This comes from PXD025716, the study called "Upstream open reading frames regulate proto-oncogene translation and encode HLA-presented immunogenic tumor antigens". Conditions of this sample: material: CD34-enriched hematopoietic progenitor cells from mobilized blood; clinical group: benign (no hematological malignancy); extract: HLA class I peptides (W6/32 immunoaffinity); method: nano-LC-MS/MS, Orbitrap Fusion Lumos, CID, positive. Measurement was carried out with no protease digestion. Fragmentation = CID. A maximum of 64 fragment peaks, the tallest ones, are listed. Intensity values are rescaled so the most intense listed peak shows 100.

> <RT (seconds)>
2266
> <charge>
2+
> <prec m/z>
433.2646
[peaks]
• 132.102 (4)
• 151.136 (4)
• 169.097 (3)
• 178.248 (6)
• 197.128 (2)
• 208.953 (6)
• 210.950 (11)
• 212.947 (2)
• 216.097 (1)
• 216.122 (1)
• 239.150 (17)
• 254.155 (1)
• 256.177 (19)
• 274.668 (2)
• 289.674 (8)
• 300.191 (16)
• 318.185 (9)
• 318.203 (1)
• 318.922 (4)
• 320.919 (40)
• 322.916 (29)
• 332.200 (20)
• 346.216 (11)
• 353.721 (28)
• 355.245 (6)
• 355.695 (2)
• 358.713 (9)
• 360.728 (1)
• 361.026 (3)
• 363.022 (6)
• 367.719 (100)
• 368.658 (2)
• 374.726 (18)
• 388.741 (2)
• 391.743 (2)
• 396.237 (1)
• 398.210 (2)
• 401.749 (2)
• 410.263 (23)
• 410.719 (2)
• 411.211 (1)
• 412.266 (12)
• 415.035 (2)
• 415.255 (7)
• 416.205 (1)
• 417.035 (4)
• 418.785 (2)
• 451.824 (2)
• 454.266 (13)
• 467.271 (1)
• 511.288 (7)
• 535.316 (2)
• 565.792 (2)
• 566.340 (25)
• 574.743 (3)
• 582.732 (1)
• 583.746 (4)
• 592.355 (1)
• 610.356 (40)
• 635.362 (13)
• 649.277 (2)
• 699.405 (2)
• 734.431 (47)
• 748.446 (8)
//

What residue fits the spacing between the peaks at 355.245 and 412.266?
Gap of 57.021 observed, consistent with residue mass 57.021 for glycine (G).

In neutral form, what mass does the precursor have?
864.515 Da [(m/z − 1.00728) × 2].

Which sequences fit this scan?
VRVGPGPAL (firm)

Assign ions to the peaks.
y1 132.102 | y3 300.191 | y5 454.266 | y6 511.288 | y7 610.356 | b2 256.177 | b3 355.245 | b4 412.266 | b6 566.340 | b7²⁺ 332.200 | b8 734.431 | b8²⁺ 367.719 | b2-NH3 239.150 | b6-H2O²⁺ 274.668 | b8-H2O²⁺ 358.713 | internal-PA 169.097